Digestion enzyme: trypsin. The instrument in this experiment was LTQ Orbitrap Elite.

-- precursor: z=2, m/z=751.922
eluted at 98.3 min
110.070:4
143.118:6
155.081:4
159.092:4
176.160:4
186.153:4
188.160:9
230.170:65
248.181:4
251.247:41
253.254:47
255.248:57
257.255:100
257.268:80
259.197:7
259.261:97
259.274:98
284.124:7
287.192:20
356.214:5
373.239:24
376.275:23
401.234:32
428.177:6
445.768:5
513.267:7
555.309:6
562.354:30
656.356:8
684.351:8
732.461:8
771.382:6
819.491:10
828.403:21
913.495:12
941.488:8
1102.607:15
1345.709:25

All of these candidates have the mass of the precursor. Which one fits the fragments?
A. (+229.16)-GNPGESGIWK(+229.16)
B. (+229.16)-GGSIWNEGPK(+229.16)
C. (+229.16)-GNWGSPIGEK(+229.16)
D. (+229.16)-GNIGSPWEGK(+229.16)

(A)
Number of matched b and y ions: 12 for A, 2 for B, 5 for C and 5 for D.

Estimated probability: 0.99
Fragment ions:
mz,ion
159.092,imm(W)
230.170,tag ion
259.197,a1
284.124,internal PGE
287.192,b1
373.239,a2
376.275,y1
401.234,b2
428.177,internal PGESG
555.309,b4
562.354,y2
656.356,a5
684.351,b5
732.461,y4
771.382,b6
819.491,y5
828.403,b7
913.495,a8
941.488,b8
1102.607,y8